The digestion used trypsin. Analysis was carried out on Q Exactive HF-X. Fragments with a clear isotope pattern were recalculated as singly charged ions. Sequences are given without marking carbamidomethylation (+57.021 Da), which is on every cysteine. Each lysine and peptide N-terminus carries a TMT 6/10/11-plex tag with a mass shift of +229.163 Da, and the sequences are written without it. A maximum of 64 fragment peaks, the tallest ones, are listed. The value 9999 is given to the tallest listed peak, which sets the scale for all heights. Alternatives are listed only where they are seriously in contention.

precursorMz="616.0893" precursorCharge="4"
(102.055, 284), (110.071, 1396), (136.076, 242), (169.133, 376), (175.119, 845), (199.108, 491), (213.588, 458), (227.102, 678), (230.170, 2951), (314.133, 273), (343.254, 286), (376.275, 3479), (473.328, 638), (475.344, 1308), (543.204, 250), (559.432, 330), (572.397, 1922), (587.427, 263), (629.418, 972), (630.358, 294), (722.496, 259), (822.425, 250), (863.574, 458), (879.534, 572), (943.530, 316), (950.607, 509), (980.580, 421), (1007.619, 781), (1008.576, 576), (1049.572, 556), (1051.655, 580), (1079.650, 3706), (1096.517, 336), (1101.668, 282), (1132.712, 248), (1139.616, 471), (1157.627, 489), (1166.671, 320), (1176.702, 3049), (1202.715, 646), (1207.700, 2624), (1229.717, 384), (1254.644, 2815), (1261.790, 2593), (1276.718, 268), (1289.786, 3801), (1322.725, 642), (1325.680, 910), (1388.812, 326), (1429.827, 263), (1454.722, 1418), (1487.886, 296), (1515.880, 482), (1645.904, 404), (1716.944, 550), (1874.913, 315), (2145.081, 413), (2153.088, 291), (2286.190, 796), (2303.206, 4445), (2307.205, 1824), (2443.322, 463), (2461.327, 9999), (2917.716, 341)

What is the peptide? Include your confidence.
KYEEMN(deam)AEISQFKR, 99%

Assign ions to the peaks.
175.119 y1
1007.619 y6
1207.700 y8
1322.725 y9
1874.913 y13
587.427 b1
879.534 b3
1008.576 b4
1139.616 b5
1254.644 b6
1325.680 b7
1454.722 b8
559.432 a1
722.496 a2
980.580 a4
2461.327 precursor
102.055 imm(E)
136.076 imm(Y)
230.170 cleaved tag

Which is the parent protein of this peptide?
Guanylate-binding protein 6 (GBP6, Q6ZN66), residues 567 to 580.

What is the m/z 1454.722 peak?
The peak at m/z 1454.722 is assigned to b8, which represents the first 8 residues (KYEEMNAE), charge 1+.

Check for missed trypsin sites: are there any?
The count is 2, after K1 and K13.

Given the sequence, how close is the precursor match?
Since the calculated m/z is 616.0896, the error works out to -0.4 ppm.